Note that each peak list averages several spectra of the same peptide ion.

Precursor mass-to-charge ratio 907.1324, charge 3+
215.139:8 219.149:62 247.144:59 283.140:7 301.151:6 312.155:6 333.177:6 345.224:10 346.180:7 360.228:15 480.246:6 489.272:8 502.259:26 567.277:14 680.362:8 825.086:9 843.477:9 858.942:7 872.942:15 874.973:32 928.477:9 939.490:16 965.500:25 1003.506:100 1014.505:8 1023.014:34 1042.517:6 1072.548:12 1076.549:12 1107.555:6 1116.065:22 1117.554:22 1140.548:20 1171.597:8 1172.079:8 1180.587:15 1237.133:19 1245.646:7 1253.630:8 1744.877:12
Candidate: FVLESVN(+0.98)GKPVTSDKNPPEISFGEK
Reliability: 0.99
Monoisotopic mass: 2718.3752 Da; Intensity explained: 77%; Protein match: Heat shock protein HslJ (hslJ, P52644); Protein positions: 35-59; Residues whose order the peaks leave open: F1-V2, S5-V6, G8-K9, P10-D14, P17-E19, G23-K25
Fragment assignments: 333.177 y3, 480.246 y4, 567.277 y5, 680.362 y6, 1003.506 y9, 502.259 y9(2+), 1117.554 y10, 1245.646 y11, 1744.877 y16, 872.942 y16(2+), 965.500 y18(2+), 1023.014 y19(2+), 1116.065 y21(2+), 1180.587 y22(2+), 1237.133 y23(2+), 825.086 y23(3+), 247.144 b2, 360.228 b3, 489.272 b4, 858.942 b16(2+), 928.477 y17-NH3(2+), 1014.505 y19-NH3(2+), 1107.555 y21-NH3(2+), 1172.079 y22-NH3(2+), 219.149 a2, 301.151 internal-N(+0.98)GK

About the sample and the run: The sample originates from Escherichia coli. Fragmentation: HCD.